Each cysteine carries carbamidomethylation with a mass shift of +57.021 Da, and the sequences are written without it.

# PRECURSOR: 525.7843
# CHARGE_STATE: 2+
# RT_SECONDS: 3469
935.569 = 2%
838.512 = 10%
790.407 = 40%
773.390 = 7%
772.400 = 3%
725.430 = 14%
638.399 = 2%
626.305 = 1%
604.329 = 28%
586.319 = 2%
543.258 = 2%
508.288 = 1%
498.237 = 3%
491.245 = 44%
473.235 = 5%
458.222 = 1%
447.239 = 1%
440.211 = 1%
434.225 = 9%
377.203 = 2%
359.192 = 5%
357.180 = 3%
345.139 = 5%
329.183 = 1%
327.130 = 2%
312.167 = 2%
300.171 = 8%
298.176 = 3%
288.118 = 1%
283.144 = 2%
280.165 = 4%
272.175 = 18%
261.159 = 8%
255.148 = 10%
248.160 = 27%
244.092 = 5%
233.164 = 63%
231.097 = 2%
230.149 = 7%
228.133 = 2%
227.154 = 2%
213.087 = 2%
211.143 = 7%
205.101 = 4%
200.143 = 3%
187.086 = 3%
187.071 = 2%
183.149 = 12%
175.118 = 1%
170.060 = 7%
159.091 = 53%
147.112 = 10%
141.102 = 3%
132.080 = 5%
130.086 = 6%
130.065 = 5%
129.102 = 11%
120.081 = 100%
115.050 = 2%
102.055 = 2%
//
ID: FIWLGGETK
Est. probability: 0.99
Alternative assignments: none
Mass error: -0.5 ppm | Bonds covered: 7 of 8 | Protein: Metallo-beta-lactamase domain-containing protein (HMPREF9195_00143, A0AA87NWC9) | Protein positions: 22-30 | Observed mass: 1049.554 Da | Order not fixed by the main ion series: F1-I2
Fragment annotation: y1 = 147.112, y2 = 248.160, y3 = 377.203, y4 = 434.225, y5 = 491.245, y6 = 604.329, y7 = 790.407, b2 = 261.159, b3 = 447.239, y1-18 = 129.102, y1-17 = 130.086, y2-18 = 230.149, y3-18 = 359.192, y5-18 = 473.235, y6-18 = 586.319, y7-18 = 772.400, a2 = 233.164, GG internal = 115.050, GE internal = 187.071, ET-18 internal = 213.087, LGG internal = 228.133, ET internal = 231.097, GGE internal = 244.092, IW-28 internal = 272.175, GET internal = 288.118, IW internal = 300.171, GGET internal = 345.139, imm(E) = 102.055, imm(F) = 120.081, imm(W) = 159.091

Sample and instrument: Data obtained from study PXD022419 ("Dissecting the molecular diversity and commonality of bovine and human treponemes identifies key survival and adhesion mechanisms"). Sample details: material: cell pellet. The digestion used trypsin. The instrument used was Q Exactive.